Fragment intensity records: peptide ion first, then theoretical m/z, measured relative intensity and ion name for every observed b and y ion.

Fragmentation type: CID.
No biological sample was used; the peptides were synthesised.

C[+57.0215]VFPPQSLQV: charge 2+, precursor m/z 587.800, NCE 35
246.145=32 [y2]; 260.106=19 [b2]; 359.229=19 [y3]; 407.175=92 [b3]; 446.261=37 [y4]; 504.228=28 [b4]; 574.320=17 [y5]; 601.280=16 [b5]; 671.372=10 [y6]; 729.339=59 [b6];
768.425=100 [y7]; 816.371=29 [b7]; 915.493=11 [y8]; 929.455=94 [b8]; 1014.562=9 [y9]; 1057.514=14 [b9]

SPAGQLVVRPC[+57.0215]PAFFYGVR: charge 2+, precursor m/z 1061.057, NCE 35
313.151=1 [b4]; 331.209=1 [y3]; 441.209=3 [b5]; 494.272=4 [y4]; 503.296=1 [b10²⁺]; 554.293=5 [b6]; 583.311=1 [b11²⁺]; 607.295=1 [y10²⁺]; 631.837=1 [b12²⁺]; 641.341=4 [y5];
653.362=10 [b7]; 667.356=2 [b13²⁺]; 685.345=4 [y11²⁺]; 734.880=4 [y12²⁺]; 740.890=2 [b14²⁺]; 752.430=6 [b8]; 784.414=5 [y13²⁺]; 788.409=5 [y6]; 814.424=3 [b15²⁺]; 840.956=7 [y14²⁺];
859.446=3 [y7]; 904.985=3 [y15²⁺]; 908.531=32 [b9]; 933.496=15 [y16²⁺]; 956.499=15 [y8]; 969.014=22 [y17²⁺]; 974.001=3 [b18²⁺]; 1005.584=3 [b10]; 1017.541=11 [y18²⁺]; 1116.530=3 [y9];
1165.615=8 [b11]; 1213.582=100 [y10]; 1262.667=2 [b12]; 1333.704=9 [b13]; 1369.683=2 [y11]; 1468.752=1 [y12]; 1480.773=13 [b14]; 1567.820=1 [y13]; 1627.841=11 [b15]; 1680.904=1 [y14];
1790.905=6 [b16]; 1808.963=1 [y15]; 1847.926=2 [b17]; 1865.984=1 [y16]; 1937.021=1 [y17]; 1946.995=21 [b18]

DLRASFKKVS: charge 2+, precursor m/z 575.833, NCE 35
205.118=1 [y2]; 229.118=1 [b2]; 272.148=1 [b5²⁺]; 333.213=5 [y3]; 348.208=1 [y6²⁺]; 385.219=2 [b3]; 409.730=2 [b7²⁺]; 461.308=2 [y4]; 461.777=2 [y8²⁺]; 473.777=26 [b8²⁺];
518.319=38 [y9²⁺]; 523.311=100 [b9²⁺]; 543.289=4 [b5]; 608.377=1 [y5]; 690.357=6 [b6]; 695.409=1 [y6]; 766.446=1 [y7]; 818.452=31 [b7]; 922.547=1 [y8]; 946.547=2 [b8];
1035.631=1 [y9]; 1045.615=1 [b9]

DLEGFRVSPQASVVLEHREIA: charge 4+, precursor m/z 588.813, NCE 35
203.139=1 [y2]; 209.119=1 [y5³⁺]; 229.118=39 [b2]; 252.133=1 [y6³⁺]; 313.174=3 [y5²⁺]; 332.182=1 [y3]; 358.161=14 [b3]; 359.680=5 [b6²⁺]; 377.696=1 [y6²⁺]; 408.563=1 [y11³⁺];
409.214=2 [b7²⁺]; 415.182=4 [b4]; 434.238=4 [y7²⁺]; 451.249=2 [y12³⁺]; 452.730=11 [b8²⁺]; 483.772=80 [y8²⁺]; 488.283=4 [y4]; 501.256=5 [b9²⁺]; 512.611=20 [y14³⁺]; 533.306=7 [y9²⁺];
562.251=17 [b5]; 565.285=13 [b10²⁺]; 576.822=11 [y10²⁺]; 600.804=3 [b11²⁺]; 612.341=16 [y11²⁺]; 622.323=2 [b17³⁺]; 625.342=7 [y5]; 644.320=3 [b12²⁺]; 646.690=45 [y17³⁺]; 665.697=8 [y18³⁺];
674.357=5 [b18³⁺]; 676.370=11 [y12²⁺]; 693.854=4 [b13²⁺]; 708.711=21 [y19³⁺]; 717.371=9 [b19³⁺]; 718.352=7 [b6]; 724.896=100 [y13²⁺]; 743.388=4 [b14²⁺]; 746.406=8 [y20³⁺]; 754.384=10 [y6];
755.066=14 [b20³⁺]; 768.412=18 [y14²⁺]; 817.420=11 [b7]; 817.947=11 [y15²⁺]; 864.452=1 [b16²⁺]; 867.468=2 [y7]; 904.452=11 [b8]; 966.537=1 [y8]; 969.531=1 [y17²⁺]; 998.042=1 [y18²⁺];
1001.505=1 [b9]; 1062.563=1 [y19²⁺]; 1065.605=1 [y9]; 1075.553=1 [b19²⁺]; 1129.564=1 [b10]; 1132.095=1 [b20²⁺]; 1152.637=1 [y10]; 1200.601=1 [b11]; 1223.674=1 [y11]; 1351.733=1 [y12]

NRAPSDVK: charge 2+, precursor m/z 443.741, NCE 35
147.113=7 [y1]; 220.124=1 [b4²⁺]; 246.181=49 [y2]; 271.151=3 [b2]; 273.150=1 [y5²⁺]; 308.669=8 [y6²⁺]; 321.154=1 [b6²⁺]; 342.188=1 [b3]; 361.208=1 [y3]; 370.688=1 [b7²⁺];
439.241=1 [b4]; 448.240=1 [y4]; 526.273=1 [b5]; 545.293=1 [y5]; 616.330=2 [y6]; 641.300=100 [b6]; 740.369=14 [b7]; 772.431=1 [y7]

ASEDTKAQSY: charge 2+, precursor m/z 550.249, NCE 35
159.076=2 [b2]; 182.081=25 [y1]; 269.113=75 [y2]; 288.119=4 [b3]; 349.179=1 [y6²⁺]; 397.172=8 [y3]; 403.146=17 [b4]; 406.693=1 [y7²⁺]; 416.196=4 [b8²⁺]; 459.712=26 [b9²⁺];
468.209=13 [y4]; 471.214=28 [y8²⁺]; 504.194=23 [b5]; 514.730=20 [y9²⁺]; 596.304=24 [y5]; 632.289=11 [b6]; 697.352=27 [y6]; 703.326=11 [b7]; 812.378=40 [y7]; 831.384=100 [b8];
918.416=34 [b9]; 941.421=23 [y8]; 1028.453=1 [y9]

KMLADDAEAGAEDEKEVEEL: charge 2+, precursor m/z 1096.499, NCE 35
373.227=4 [b3]; 390.187=1 [y3]; 444.264=3 [b4]; 537.250=1 [b11²⁺]; 559.291=9 [b5]; 618.298=2 [y5]; 624.286=1 [y11²⁺]; 659.285=3 [b13²⁺]; 674.318=17 [b6]; 724.325=2 [y13²⁺];
745.355=5 [b7]; 746.393=9 [y6]; 787.854=7 [b15²⁺]; 817.357=3 [y15²⁺]; 852.375=18 [b16²⁺]; 874.398=34 [b8]; 875.436=26 [y7]; 901.909=25 [b17²⁺]; 910.389=15 [y17²⁺]; 945.435=27 [b9];
966.431=40 [b18²⁺]; 990.463=8 [y8]; 1002.456=12 [b10]; 1030.952=100 [b19²⁺]; 1032.452=52 [y19²⁺]; 1073.493=28 [b11]; 1119.505=9 [y9]; 1190.542=5 [y10]; 1202.536=17 [b12]; 1247.564=21 [y11];
1317.563=29 [b13]; 1318.601=27 [y12]; 1446.605=14 [b14]; 1447.643=16 [y13]; 1518.681=23 [y14]; 1574.700=6 [b15]; 1633.708=12 [y15]; 1703.743=3 [b16]; 1748.734=5 [y16]; 1802.811=5 [b17];
1819.772=4 [y17]; 1931.854=1 [b18]; 1932.856=3 [y18]

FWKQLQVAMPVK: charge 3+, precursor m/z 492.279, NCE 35
147.113=4 [y1]; 172.121=1 [y3²⁺]; 246.181=3 [y2]; 273.159=2 [y5²⁺]; 322.694=3 [y6²⁺]; 334.155=19 [b2]; 343.234=9 [y3]; 352.200=5 [b5²⁺]; 386.723=7 [y7²⁺]; 416.229=27 [b6²⁺];
443.265=13 [y8²⁺]; 462.250=14 [b3]; 465.763=22 [b7²⁺]; 474.274=95 [y4]; 501.282=7 [b8²⁺]; 545.312=41 [y5]; 566.802=4 [b9²⁺]; 571.342=100 [y10²⁺]; 590.309=6 [b4]; 615.329=17 [b10²⁺];
644.380=59 [y6]; 664.381=36 [y11²⁺]; 664.863=36 [b11²⁺]; 703.393=7 [b5]; 772.439=9 [y7]; 831.451=6 [b6]; 885.523=7 [y8]; 930.520=1 [b7]; 1001.557=1 [b8]; 1013.581=1 [y9];
1132.597=1 [b9]

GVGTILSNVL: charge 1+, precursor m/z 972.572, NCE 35
315.166=1 [b4]; 345.213=1 [y3]; 428.250=2 [b5]; 432.245=1 [y4]; 541.334=6 [b6]; 545.329=7 [y5]; 628.366=6 [b7]; 658.413=3 [y6]; 742.409=10 [b8]; 759.461=1 [y7];
816.483=4 [y8]; 841.478=100 [b9]; 915.551=1 [y9]

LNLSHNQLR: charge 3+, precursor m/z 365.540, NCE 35
175.119=4 [y1]; 228.134=16 [b2]; 283.158=1 [b5²⁺]; 288.203=8 [y2]; 334.185=4 [y5²⁺]; 340.180=2 [b6²⁺]; 341.218=4 [b3]; 377.701=22 [y6²⁺]; 416.262=10 [y3]; 428.250=1 [b4];
434.243=100 [y7²⁺]; 460.751=7 [b8²⁺]; 491.265=60 [y8²⁺]; 530.305=9 [y4]; 565.309=1 [b5]; 667.363=1 [y5]; 679.352=1 [b6]; 754.395=1 [y6]

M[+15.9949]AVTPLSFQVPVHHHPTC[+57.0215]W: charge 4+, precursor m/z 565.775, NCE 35
205.097=4 [y1]; 219.080=4 [b2]; 318.148=4 [b3]; 325.473=1 [y7³⁺]; 350.647=2 [y5²⁺]; 358.496=11 [y8³⁺]; 365.128=4 [y2]; 419.177=11 [y6²⁺]; 419.196=11 [b4]; 466.175=5 [y3];
466.556=5 [y11³⁺]; 487.706=5 [y7²⁺]; 515.579=34 [y12³⁺]; 516.249=41 [b5]; 537.240=10 [y8²⁺]; 544.589=42 [y13³⁺]; 566.624=1 [b15³⁺]; 582.284=1 [y14³⁺]; 585.767=22 [y9²⁺]; 614.635=7 [y15³⁺];
629.333=17 [b6]; 632.658=6 [b17³⁺]; 635.301=31 [y10²⁺]; 648.318=12 [y16³⁺]; 681.340=4 [y17³⁺]; 686.001=24 [b18³⁺]; 699.330=70 [y11²⁺]; 700.287=23 [y5]; 705.019=2 [y18³⁺]; 712.374=2 [b13²⁺];
716.365=14 [b7]; 772.864=43 [y12²⁺]; 816.380=100 [y13²⁺]; 837.346=1 [y6]; 849.433=1 [b15²⁺]; 863.433=2 [b8]; 872.922=4 [y14²⁺]; 897.959=1 [b16²⁺]; 921.449=3 [y15²⁺]; 948.483=1 [b17²⁺];
971.973=1 [y16²⁺]; 974.405=1 [y7]; 991.492=1 [b9]; 1028.498=1 [b18²⁺]; 1073.473=1 [y8]; 1187.613=1 [b11]